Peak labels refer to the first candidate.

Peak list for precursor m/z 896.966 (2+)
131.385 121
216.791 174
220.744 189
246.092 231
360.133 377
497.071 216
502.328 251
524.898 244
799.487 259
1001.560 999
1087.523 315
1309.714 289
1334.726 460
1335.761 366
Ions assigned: 799.487 -> y7, 1001.560 -> y9, 1334.726 -> y12, 246.092 -> b2, 360.133 -> b4
Candidate sequences: {"NMGGVFSVAMPFVAPLR": 0.90}
PTMs: none
Elemental formula: C82H129N21O20S2
Theoretical neutral mass: 1791.9164 Da
Matched intensity: 52%
Bond coverage: 5 of 16
Organism: Helicobacter pylori
Observed mass: 1791.917 Da

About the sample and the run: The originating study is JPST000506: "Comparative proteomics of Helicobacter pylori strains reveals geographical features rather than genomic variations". Sample details: organism: Helicobacter pylori. The digesting enzyme was trypsin.